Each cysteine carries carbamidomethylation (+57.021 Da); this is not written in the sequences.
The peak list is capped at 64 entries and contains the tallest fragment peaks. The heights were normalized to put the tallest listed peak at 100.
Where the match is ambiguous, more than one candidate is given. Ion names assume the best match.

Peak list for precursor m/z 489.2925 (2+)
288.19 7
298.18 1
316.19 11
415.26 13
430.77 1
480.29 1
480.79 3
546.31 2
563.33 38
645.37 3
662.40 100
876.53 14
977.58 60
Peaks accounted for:
563.33 → y4+
662.40 → y5+
876.53 → y6+
316.19 → b2+
415.26 → b3+
645.37 → y5-NH3+
288.19 → a2+
480.29 → parent-H2O++
977.58 → parent+
Leading candidate: TK[+86.0368]VFQLR
Estimated confidence: 0.90
Elemental formula: C45H76N12O12 | Precursor mass error: -0.1 ppm | Intensity explained: 97% | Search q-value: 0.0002 | Protein match: Pregnancy zone protein (Pzp, Q61838) | Location: 305-311 | Organism: Mus musculus | Precursor neutral mass: 976.570 Da | Order not shown by the fragments: F4-R7

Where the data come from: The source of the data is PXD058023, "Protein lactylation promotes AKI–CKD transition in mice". Sample: Mus musculus. Sample details: material: kidney. Protein digestion was performed with trypsin. Spectrometer: timsTOF Pro. Note that fragments of known charge are reported as if singly charged.